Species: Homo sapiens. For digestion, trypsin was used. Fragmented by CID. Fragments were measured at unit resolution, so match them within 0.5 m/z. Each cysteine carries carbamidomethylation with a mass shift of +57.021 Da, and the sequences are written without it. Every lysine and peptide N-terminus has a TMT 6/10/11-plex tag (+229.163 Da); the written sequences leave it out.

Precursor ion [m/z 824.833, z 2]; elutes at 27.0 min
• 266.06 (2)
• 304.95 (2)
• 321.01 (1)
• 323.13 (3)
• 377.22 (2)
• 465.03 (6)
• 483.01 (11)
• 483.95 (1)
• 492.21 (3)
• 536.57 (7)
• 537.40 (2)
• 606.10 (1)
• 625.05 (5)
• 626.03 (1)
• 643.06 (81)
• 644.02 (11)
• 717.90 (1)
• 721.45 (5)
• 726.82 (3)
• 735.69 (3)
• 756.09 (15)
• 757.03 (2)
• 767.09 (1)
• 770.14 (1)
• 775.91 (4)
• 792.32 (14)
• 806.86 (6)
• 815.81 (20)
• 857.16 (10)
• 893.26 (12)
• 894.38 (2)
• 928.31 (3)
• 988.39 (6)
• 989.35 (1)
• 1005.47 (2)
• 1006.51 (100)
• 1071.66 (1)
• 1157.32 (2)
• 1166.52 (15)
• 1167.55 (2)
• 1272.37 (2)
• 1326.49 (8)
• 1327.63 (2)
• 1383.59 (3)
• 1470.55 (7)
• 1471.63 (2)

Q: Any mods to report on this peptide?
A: Negative.

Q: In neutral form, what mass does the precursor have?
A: 1647.651 Da, from (m/z − 1.00728) × 2.

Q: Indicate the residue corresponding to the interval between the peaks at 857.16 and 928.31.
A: Measured gap 71.15 versus residue mass 71.04: a match to alanine (A).

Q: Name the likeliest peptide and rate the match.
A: FDGGDATICCGSC 0.99

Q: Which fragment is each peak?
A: y2 (266.06), y3 (323.13), y4-H2O (465.03), y4 (483.01), y4 13C (483.95), b2 (492.21), y5-H2O (625.05), y5-H2O 13C (626.03), y5 (643.06), y5 13C (644.02), b5 (721.45), y6 (756.09), y6 13C (757.03), b6 (792.32), parent-H2O 2+ (815.81), y7 (857.16), b7 (893.26), b7 13C (894.38), y8 (928.31), b8-H2O (988.39), b8-H2O 13C (989.35), b8 (1006.51), b9 (1166.52), b9 13C (1167.55), b10 (1326.49), b10 13C (1327.63), b11 (1383.59), b12 (1470.55), b12 13C (1471.63)

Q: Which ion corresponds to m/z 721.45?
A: The signal at m/z 721.45 corresponds to b5, namely the first 5 residues (FDGGD), charge 1+.

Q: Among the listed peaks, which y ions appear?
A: y2, y3, y4, y5, y6, y7 and y8.